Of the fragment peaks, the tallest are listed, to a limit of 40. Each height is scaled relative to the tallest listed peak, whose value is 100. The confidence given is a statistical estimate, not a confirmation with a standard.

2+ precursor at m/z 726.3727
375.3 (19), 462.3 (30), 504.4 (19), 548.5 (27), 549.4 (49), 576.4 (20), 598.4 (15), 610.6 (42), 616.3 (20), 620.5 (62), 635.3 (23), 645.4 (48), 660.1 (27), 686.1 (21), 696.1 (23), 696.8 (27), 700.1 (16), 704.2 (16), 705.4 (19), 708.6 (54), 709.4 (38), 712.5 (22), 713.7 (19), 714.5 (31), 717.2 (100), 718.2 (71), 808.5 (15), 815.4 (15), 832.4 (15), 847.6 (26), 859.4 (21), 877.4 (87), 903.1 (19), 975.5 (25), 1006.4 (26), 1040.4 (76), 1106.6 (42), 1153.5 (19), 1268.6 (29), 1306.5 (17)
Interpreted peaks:
  375.3 y3 +ISR
  462.3 y4 +S
  549.4 y5 +S
  620.5 y6 +A
  847.6 y8 +NI
  975.5 y9 +Q
  1106.6 y10 +M
  610.6 y11^2 +I
  832.4 b7
  815.4 b7-17
  717.2 precursor-18^2
Top candidate: TMIMQNIASSISR (near certain)
Error: +2.5 ppm; Explained intensity: 33%; Bond coverage: 8 of 12; Measured neutral mass: 1450.731 Da; Residues the ladder does not order: T1-M2, N6-I7, I11-R13

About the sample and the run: Species listed for the study: Bathymodiolus thermophilus and Bathymodiolus azoricus. Conditions of this sample: material: gill tissue. Protein cleavage by trypsin. Fragment tolerance: 0.5 m/z.